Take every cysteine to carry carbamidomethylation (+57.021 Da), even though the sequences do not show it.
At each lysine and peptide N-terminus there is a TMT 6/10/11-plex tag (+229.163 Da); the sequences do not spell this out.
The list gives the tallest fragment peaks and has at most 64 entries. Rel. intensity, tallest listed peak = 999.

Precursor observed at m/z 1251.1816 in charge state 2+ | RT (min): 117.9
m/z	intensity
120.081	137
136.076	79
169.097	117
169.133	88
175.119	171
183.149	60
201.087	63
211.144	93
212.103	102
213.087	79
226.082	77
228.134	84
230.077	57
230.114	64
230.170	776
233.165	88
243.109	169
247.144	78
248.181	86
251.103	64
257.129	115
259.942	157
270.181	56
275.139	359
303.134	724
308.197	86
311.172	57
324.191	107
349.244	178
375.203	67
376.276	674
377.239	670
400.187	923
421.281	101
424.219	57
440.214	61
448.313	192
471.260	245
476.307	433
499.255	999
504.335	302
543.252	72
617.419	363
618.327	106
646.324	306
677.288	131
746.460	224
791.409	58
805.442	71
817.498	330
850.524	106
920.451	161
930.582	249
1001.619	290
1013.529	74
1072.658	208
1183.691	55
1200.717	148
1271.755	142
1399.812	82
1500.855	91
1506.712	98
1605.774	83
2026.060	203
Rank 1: FVPPLIVSAAEIDEALAMTER
Assignment confidence: 90%
PTMs: only the fixed ones | Calculated monoisotopic mass: 2500.3450 Da | Precursor error: +1.5 ppm | Share of listed intensity explained: 25% | Bond coverage: 7 of 20 | Measured neutral mass: 2500.349 Da
Fragment matches: 120.081 immonium F, 175.119 y1, 230.170 intact tag, 349.244 a1, 377.239 b1, 448.313 a2, 476.307 b2, 791.409 y7, 920.451 y8, 1013.529 y19++, 1506.712 y14, 1605.774 y15, 2026.060 y19

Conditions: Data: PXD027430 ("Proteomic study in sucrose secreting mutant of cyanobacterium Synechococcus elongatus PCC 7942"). The origin of the sample is Synechococcus elongatus PCC 7942 = FACHB-805. Experimental condition: strain: PCC 7942. Protease used: trypsin. The mass spectrometer used for acquisition was Q Exactive HF.